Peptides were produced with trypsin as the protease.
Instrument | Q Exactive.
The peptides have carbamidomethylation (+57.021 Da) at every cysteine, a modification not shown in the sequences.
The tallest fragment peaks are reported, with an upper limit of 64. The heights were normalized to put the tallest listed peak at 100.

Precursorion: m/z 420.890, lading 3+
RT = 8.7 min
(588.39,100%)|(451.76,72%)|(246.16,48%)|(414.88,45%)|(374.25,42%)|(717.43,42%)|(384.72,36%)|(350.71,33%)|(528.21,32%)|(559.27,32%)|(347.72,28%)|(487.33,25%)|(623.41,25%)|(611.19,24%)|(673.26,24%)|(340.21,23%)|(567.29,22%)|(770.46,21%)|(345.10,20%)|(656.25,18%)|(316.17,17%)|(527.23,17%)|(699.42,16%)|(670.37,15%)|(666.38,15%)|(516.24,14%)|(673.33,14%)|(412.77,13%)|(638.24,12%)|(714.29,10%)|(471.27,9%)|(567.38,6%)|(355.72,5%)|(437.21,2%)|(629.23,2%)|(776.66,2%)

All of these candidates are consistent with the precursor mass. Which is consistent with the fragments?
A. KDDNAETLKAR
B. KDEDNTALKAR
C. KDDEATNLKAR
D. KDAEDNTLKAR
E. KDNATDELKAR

A fits best. Series b and y, matched ions: 5 for A, 2 for B, 3 for C, 3 for D and 2 for E.

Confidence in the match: 0.99
Explained peaks: 588.39 -> y5, 451.76 -> y8(2+), 414.88 -> prec-H2O(3+), 374.25 -> y3, 717.43 -> y6, 487.33 -> y4, 770.46 -> y7-H2O, 345.10 -> DDN internal, 656.25 -> b6-NH3, 699.42 -> y6-H2O